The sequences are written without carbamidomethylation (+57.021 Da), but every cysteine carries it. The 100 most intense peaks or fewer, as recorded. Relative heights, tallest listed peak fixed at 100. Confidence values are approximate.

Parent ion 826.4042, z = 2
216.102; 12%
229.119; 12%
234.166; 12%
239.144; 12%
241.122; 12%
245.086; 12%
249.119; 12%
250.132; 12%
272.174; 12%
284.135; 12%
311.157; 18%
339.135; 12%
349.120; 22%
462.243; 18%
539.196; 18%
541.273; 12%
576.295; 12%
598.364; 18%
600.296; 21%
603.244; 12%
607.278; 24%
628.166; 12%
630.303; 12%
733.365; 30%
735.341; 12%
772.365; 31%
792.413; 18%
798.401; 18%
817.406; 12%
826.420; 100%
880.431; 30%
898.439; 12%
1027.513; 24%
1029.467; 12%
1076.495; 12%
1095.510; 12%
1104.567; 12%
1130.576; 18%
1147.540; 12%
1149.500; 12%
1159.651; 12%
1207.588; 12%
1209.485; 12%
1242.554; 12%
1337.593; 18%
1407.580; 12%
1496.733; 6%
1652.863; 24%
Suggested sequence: KGEFYFFIDEQTK, probability 90%
Modifications: none; Chemical formula: C79H110N16O23; Mass error: +0.5 ppm; Matched intensity: 22%; Cleavages seen: 5 of 12; Source protein: SH3 domain-containing protein (GSONMT00061827001, A0A060XCC4); Taxon: Oncorhynchus mykiss
Assigned peaks:
y6	733.365
y7 +F	880.431
y8 +F	1027.513
b4	462.243
b6 +YF	772.365
b9 +FID	1147.540
b5-H2O	607.278
precursor-H2O++	817.406

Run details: Sampled organism(s): Oncorhynchus mykiss. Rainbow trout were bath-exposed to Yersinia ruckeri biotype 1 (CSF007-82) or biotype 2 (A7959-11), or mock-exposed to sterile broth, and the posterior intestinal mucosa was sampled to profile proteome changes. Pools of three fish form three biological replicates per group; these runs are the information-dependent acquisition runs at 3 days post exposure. The sample: material: posterior intestinal mucosa; treatment: Yersinia ruckeri biotype 2 (A7959-11) bath exposure; time: 3 days post exposure; extract: FASP tryptic digest. Protease: trypsin. Instrument of acquisition: TripleTOF 5600.